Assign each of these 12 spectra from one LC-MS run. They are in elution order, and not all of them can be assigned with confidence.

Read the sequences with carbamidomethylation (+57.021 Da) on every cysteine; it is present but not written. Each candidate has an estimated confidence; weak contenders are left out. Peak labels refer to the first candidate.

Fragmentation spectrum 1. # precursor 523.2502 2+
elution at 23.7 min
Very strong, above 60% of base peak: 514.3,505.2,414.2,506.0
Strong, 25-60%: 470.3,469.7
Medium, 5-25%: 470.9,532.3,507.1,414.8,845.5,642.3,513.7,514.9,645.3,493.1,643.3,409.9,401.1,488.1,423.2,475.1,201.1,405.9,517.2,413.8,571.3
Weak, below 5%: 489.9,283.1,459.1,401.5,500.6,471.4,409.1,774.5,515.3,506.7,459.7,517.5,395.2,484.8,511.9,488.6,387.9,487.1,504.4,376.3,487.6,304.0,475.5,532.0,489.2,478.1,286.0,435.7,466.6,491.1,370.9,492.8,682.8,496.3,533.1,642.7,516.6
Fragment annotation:
mz,ion
532.3,y5
645.3,y6 +I
774.5,y7 +E
845.5,y8 +A
201.1,b2 +AE
571.3,b6
414.2,y8-H2O++
496.3,b5-H2O
533.1,y5 isotope
Candidate peptides: {"AEAEIGGNER": "95%"}

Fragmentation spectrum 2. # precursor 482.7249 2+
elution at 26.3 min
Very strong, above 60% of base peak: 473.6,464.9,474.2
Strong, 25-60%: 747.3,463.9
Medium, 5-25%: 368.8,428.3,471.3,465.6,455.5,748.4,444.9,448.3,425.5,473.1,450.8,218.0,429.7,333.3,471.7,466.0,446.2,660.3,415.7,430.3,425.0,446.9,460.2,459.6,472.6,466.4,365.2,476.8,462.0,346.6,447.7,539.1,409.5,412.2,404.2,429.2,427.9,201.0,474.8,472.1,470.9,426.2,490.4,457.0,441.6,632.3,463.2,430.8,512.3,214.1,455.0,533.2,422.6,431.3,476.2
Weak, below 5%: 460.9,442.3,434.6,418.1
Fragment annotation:
mz,ion
333.3,y3 +GEK
660.3,y6 +DIV
747.3,y7 +S
218.0,b2 +GC
533.2,b5 +SDI
632.3,b6 +V
473.6,precursor-H2O++
748.4,y7 isotope
Candidate peptides: {"GCSDIVGEK": "30%"}

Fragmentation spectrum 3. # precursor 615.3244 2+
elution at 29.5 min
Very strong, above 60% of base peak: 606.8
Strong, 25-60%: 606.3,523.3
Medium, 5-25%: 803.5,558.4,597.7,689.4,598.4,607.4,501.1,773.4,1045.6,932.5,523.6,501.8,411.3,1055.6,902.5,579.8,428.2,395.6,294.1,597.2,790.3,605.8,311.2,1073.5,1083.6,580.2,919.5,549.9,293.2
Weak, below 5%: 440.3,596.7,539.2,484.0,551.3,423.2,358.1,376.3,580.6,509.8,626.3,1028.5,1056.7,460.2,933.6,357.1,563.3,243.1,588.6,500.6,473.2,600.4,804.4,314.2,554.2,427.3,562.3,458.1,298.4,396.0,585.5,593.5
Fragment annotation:
mz,ion
428.2,y3 +PRR
790.3,y6 +FSQ
919.5,y7 +E
558.4,y9++ +PV
311.2,b3 +NPV
440.3,b4 +E
1055.6,b9
411.3,y3-NH3
539.2,y4-NH3
626.3,y5-NH3
773.4,y6-NH3
293.2,b3-H2O
294.1,b3-NH3
423.2,b4-NH3
606.3,precursor-H2O++
1056.7,b9 isotope
Candidate peptides: {"NPVEFSQPRR": "95%"}

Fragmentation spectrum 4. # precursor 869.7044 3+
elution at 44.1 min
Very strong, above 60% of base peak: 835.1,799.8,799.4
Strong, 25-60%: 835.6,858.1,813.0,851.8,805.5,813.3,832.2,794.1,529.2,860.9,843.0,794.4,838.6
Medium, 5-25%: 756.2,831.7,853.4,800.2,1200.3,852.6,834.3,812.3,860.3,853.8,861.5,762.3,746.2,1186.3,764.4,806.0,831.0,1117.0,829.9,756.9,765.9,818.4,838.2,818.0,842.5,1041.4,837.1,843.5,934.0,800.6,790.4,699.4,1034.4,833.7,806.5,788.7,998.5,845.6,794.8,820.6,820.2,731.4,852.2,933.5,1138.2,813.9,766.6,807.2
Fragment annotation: none
Candidate peptides: no peptide assigned

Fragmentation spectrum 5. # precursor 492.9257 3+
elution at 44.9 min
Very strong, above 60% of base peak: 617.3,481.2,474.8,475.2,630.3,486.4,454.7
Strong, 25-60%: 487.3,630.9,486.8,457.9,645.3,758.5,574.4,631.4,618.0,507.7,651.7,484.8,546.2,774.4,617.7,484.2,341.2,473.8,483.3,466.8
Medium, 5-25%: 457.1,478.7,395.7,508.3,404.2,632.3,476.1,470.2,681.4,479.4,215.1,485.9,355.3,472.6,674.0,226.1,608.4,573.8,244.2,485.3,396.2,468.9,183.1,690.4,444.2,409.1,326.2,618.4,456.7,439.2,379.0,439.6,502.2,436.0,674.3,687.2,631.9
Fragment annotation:
mz,ion
409.1,y3 +FSR
546.2,y4 +H
395.7,y6++ +PF
439.2,y7++ +S
573.8,y10++ +GVL
617.3,y11++ +S
681.4,y12++ +K
454.7,y12+++
651.7,b12++
226.1,b2-H2O
470.2,b5-NH3
608.4,b11++ or y11-H2O++
Candidate peptides: {"DKSGVLSPFHFSR": "99%"}

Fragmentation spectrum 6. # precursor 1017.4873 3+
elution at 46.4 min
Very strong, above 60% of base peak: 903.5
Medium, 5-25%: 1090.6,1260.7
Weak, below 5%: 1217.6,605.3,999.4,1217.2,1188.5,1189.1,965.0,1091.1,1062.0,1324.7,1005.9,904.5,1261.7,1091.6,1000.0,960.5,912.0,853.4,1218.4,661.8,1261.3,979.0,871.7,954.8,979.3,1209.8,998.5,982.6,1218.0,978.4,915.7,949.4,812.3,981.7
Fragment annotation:
mz,ion
605.3,y10++
1062.0,y19++
1090.6,y20++ +G
1188.5,y22++ +PV
1217.2,y23++ +G
1260.7,y24++ +S
Candidate peptides: {"ATTEQSGPVGGDNVDSNVLPYCSINKAEK": "90%"}

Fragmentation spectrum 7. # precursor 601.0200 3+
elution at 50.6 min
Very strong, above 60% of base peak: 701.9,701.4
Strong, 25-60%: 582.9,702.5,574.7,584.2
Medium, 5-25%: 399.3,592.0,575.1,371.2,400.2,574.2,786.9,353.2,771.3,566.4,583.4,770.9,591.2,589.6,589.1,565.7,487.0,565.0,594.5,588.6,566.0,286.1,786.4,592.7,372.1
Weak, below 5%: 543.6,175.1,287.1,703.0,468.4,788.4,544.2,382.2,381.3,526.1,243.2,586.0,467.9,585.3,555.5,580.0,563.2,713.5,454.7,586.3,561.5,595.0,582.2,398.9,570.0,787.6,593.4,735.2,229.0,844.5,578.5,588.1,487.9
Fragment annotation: none
Candidate peptides: unassigned

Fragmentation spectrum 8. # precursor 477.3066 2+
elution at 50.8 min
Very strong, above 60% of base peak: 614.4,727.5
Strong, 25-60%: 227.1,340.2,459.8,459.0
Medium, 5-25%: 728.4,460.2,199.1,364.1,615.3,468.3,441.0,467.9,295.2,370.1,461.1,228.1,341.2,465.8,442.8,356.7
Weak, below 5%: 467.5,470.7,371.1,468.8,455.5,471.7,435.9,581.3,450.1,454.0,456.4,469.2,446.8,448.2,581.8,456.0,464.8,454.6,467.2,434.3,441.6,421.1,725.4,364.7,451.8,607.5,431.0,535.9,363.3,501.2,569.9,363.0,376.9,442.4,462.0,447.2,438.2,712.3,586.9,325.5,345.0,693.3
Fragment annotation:
mz,ion
501.2,y4
614.4,y5 +L
727.5,y6 +L
364.1,y6++
227.1,b2 +LL
340.2,b3 +L
581.3,b5 +LQ
199.1,a2
468.3,precursor-H2O++
615.3,y5 isotope
728.4,y6 isotope
Candidate peptides: {"LLLLQPEK": "40%"}

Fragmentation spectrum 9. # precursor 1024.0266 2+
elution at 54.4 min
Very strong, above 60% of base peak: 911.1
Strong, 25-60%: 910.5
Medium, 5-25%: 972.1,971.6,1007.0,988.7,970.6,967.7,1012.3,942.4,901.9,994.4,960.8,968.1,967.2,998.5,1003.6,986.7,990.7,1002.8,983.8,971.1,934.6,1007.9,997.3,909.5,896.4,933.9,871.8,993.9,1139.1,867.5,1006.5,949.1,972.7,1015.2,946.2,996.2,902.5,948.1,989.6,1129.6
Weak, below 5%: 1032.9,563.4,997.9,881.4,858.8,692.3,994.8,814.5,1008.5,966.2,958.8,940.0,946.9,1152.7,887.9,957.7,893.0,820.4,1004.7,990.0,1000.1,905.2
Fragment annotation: none
Candidate peptides: no confident match

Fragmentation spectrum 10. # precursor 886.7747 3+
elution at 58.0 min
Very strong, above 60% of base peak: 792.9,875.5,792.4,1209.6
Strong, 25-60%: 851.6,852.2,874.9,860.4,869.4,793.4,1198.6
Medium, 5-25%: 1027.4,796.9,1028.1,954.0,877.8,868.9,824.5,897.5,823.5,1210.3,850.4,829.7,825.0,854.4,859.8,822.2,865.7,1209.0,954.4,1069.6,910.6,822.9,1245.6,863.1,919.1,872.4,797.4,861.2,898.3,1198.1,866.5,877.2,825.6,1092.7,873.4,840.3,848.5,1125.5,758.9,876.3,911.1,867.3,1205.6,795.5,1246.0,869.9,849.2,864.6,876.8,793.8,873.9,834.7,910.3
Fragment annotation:
mz,ion
840.3,y8
897.5,y9 +G
1125.5,y11 +EV
796.9,y15++
954.0,y19++
898.3,y9 isotope
Candidate peptides: {"QIFSEFSGGIRPVDEVGYTGTGDVK": "75%"}

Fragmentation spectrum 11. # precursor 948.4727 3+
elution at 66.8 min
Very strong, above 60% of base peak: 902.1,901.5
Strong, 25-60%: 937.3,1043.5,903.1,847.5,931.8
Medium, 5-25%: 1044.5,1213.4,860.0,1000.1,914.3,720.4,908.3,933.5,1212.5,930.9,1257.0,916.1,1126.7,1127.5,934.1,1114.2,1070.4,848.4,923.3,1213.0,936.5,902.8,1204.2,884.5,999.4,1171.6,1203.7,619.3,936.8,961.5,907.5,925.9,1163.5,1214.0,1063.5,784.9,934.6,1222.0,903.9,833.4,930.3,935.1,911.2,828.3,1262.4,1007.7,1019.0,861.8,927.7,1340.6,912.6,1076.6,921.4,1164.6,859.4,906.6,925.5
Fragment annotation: none
Candidate peptides: none found

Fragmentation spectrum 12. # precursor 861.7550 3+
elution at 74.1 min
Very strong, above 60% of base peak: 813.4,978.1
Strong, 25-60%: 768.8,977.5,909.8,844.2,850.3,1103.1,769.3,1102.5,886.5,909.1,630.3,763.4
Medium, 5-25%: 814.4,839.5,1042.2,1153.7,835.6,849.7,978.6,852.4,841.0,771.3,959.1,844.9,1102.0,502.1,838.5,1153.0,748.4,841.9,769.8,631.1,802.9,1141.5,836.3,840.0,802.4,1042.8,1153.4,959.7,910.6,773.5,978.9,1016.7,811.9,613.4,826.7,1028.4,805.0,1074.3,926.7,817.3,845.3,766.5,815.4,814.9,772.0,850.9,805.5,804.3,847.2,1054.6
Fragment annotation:
mz,ion
813.4,y7
1054.6,y9 +QI
771.3,y13++
977.5,y16++ +PEW
502.1,b5
630.3,b6 +Q
1102.0,b19++
631.1,b6 isotope
814.4,y7 isotope
Candidate peptides: {"SSVDIQPEWNMLEQIPFSTFSK": "75%"}

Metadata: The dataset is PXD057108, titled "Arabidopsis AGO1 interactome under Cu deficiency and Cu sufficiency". In terms of species, the sample is from Arabidopsis thaliana. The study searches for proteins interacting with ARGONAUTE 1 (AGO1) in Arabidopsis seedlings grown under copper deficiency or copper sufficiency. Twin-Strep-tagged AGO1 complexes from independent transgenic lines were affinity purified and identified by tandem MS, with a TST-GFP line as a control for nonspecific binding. The sample: strain: Col-0; material: seedlings; time: 12 days growth; extract: Strep-Tactin affinity purification of TST-AGO1 complexes. Enzymatic digestion was performed using trypsin. The instrument was Orbitrap Fusion, and the fragmentation method was CID. Low-resolution MS/MS; allow 0.5 m/z on fragment masses.